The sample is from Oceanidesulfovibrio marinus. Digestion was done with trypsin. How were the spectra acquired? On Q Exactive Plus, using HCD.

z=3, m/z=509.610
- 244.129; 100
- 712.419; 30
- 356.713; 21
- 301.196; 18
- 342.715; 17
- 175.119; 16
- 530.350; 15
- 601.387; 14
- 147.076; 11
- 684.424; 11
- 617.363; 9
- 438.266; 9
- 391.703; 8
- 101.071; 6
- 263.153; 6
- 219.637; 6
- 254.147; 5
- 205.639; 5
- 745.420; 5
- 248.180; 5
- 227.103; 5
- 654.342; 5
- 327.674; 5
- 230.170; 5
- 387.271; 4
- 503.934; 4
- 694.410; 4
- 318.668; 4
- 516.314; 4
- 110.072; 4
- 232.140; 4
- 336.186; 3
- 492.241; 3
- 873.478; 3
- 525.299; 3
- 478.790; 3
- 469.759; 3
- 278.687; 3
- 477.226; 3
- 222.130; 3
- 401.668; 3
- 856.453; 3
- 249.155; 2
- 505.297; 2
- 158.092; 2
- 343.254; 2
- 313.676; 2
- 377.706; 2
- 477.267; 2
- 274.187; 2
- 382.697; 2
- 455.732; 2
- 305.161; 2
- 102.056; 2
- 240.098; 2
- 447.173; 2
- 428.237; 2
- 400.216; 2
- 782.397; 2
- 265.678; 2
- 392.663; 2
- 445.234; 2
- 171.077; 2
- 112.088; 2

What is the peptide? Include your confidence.
[+229.1629]-AHSEQQTELVR (0.99)

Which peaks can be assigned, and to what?
y1 175.119, y5 617.363, b2 438.266, b5^2 391.703, imm Q 101.071, b3^2 263.153, b2^2 219.637, b3-18^2 254.147, y6 745.420, b4 654.342, b4^2 327.674, whole tag 230.170, y3 387.271, parent-17^3 503.934, b4-18^2 318.668, y4 516.314, imm H 110.072, y7 873.478, b3 525.299, y7-17 856.453, y1-17 158.092, y2 274.187, b5-18^2 382.697, b6^2 455.732, imm E 102.056, y7-18^2 428.237, b5 782.397, imm R-17 112.088

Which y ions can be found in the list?
y1, y2, y3, y4, y5, y6 and y7.

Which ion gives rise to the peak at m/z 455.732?
Ion: b6^2. m/z: 455.732. Corresponds to the first 6 residues (AHSEQQ), charge 2+.